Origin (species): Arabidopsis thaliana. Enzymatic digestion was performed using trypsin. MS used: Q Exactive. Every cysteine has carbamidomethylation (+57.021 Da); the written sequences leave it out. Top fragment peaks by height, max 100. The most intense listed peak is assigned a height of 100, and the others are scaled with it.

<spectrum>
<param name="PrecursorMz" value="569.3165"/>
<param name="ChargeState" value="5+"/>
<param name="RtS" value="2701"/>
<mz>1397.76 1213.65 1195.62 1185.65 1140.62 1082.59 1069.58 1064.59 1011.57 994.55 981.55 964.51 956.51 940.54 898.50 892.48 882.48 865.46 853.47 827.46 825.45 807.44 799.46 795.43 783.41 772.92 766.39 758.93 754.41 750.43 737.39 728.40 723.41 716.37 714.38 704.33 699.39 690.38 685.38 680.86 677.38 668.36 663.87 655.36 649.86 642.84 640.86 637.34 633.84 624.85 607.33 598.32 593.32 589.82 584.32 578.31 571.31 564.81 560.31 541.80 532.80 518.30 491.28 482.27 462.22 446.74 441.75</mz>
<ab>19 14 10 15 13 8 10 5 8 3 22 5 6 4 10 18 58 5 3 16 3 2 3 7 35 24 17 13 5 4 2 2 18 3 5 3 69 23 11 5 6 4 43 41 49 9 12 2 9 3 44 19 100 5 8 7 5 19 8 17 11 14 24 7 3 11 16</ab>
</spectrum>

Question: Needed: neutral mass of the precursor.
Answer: Taking the proton mass 1.00728 off the m/z and then multiplying by 5 gives 2841.546 Da.

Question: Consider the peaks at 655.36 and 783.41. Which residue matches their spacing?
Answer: They sit 128.05 apart, and that matches glutamine (Q) (residue mass 128.06).

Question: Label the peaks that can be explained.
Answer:
- y5, 518.30
- y6, 655.36
- y7, 783.41
- y8, 882.48
- y8²⁺, 441.75
- y9, 981.55
- y9²⁺, 491.28
- y10²⁺, 564.81
- y11, 1185.65
- y11²⁺, 593.32
- y12²⁺, 649.86
- y13²⁺, 723.41
- y14²⁺, 758.93
- b5, 571.31
- b9, 1011.57
- b10, 1082.59
- b10²⁺, 541.80
- b11, 1213.65
- b11²⁺, 607.33
- b12²⁺, 663.87
- b13, 1397.76
- b13²⁺, 699.39
- b14²⁺, 772.92
- y6-H2O, 637.34
- y7-NH3, 766.39
- y8-NH3, 865.46
- y9-NH3, 964.51
- y11-H2O²⁺, 584.32
- y12-H2O²⁺, 640.86
- b4-H2O, 482.27
- b9-NH3, 994.55
- b10-H2O, 1064.59
- b10-H2O²⁺, 532.80
- b11-H2O, 1195.62
- b11-H2O²⁺, 598.32
- b13-H2O²⁺, 690.38

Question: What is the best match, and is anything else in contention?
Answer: EKELANGRLAMLAFLGFVVQHNVTGK, probability 0.99

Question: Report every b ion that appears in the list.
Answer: b5, b9, b10, b11, b12, b13 and b14.

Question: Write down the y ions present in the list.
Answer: y5, y6, y7, y8, y9, y10, y11, y12, y13 and y14.

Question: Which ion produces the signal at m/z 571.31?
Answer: You are looking at b5 at m/z 571.31, which corresponds to the first 5 residues (EKELA), charge 1+.

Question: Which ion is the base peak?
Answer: m/z 593.32: y11²⁺, the last 11 residues (GFVVQHNVTGK), charge 2+.